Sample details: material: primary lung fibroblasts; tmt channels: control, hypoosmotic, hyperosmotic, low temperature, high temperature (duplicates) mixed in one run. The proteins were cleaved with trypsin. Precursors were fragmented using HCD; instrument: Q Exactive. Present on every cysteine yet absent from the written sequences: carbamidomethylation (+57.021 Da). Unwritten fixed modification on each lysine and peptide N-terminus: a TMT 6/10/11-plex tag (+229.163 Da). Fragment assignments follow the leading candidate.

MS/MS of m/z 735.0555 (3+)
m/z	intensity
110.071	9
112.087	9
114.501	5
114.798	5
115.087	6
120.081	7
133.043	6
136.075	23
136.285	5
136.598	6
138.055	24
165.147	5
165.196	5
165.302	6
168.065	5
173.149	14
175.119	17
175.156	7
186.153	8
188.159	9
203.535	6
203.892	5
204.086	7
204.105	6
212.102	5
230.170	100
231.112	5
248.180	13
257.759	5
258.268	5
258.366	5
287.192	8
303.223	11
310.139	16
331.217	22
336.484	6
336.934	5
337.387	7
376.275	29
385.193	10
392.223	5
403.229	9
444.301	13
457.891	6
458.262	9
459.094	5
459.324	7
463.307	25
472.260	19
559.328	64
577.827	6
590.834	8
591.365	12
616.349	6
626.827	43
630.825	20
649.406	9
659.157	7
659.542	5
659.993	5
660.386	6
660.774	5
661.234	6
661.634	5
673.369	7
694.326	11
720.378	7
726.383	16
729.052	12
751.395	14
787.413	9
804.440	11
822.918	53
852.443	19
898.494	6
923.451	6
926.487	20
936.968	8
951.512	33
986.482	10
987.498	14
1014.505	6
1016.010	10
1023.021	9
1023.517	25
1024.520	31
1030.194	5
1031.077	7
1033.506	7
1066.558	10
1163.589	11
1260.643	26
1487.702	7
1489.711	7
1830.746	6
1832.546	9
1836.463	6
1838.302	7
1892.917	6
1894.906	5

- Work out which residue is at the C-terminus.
  K, that is, lysine.

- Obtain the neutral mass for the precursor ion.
  It is 2202.145 Da, since (m/z − 1.00728) × 3 gives that value.

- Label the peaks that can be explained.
  376.275  y1 +K
463.307  y2 +S
591.365  y3 +Q
751.395  y4 +C
852.443  y5 +T
951.512  y6 +V
1163.589  y8 +PD
1260.643  y9 +P
630.825  y9^2
822.918  y13^2
936.968  y15^2 +LD
331.217  b1 +T
444.301  b2 +L
559.328  b3 +D
616.349  b4 +G
673.369  b5 +G
787.413  b6 +N
472.260  b7^2 +R
626.827  b10^2 +PPD
926.487  b7-NH3
303.223  a1
729.052  p-H2O^3
310.139  PPD internal
385.193  GGNR internal
112.087  imm R-NH3
133.043  imm C(cam)
230.170  intact tag

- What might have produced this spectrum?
  TLDGGNRPPDVTCQSK, probability 99%

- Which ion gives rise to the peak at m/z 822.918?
  The m/z 822.918 peak is y13^2, meaning the last 13 residues (GGNRPPDVTCQSK), charge 2+.

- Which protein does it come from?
  Serine/threonine-protein kinase LMTK2 (Lmtk2, Q3TYD6), residues 846 to 861.

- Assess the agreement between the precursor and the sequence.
  By calculation the m/z is 735.0562, which means an error of -1.0 ppm.